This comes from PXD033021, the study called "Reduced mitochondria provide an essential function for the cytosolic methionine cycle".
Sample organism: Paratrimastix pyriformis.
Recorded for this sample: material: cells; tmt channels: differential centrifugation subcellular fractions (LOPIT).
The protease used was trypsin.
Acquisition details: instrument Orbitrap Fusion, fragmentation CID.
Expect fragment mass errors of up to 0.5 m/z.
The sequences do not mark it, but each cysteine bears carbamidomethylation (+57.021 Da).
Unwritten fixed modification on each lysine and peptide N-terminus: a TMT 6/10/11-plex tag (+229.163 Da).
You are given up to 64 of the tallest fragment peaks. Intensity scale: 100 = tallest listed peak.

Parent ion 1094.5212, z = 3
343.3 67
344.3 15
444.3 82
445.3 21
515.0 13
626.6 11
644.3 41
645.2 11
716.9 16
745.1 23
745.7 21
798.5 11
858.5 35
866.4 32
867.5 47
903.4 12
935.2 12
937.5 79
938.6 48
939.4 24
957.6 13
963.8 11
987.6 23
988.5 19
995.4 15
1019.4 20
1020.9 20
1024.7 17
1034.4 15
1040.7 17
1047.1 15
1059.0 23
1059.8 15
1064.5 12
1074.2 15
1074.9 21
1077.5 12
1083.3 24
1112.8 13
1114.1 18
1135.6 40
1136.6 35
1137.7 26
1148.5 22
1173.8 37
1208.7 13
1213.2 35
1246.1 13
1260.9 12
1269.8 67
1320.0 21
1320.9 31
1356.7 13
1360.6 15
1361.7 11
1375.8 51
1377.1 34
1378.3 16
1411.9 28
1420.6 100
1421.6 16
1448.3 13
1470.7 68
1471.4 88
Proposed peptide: WDSTFAPTPQFAADGSEDAAELTEATPAR
Estimated confidence: very strong
Mods: only the fixed ones | Precursor mass error: +1.7 ppm | Matched intensity: 36% | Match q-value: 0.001 | Protein: Versican core protein (PAPYR_7344, A0ABQ8UJ07) | Taxon: Paratrimastix pyriformis
Annotated peaks: 343.3 [y3]; 444.3 [y4]; 644.3 [y6]; 858.5 [y8]; 987.6 [y9]; 1074.2 [y21 2+]; 1208.7 [y24 2+]; 866.4 [b5]; 937.5 [b6]; 1034.4 [b7]; 1135.6 [b8]; 1360.6 [b10]; 1019.4 [b17 2+]; 1112.8 [b19 2+]; 1356.7 [y13-NH3]; 445.3 [y4 isotope]; 645.2 [y6 isotope]; 938.6 [b6 isotope]; 1136.6 [b8 isotope]; 1361.7 [b10 isotope]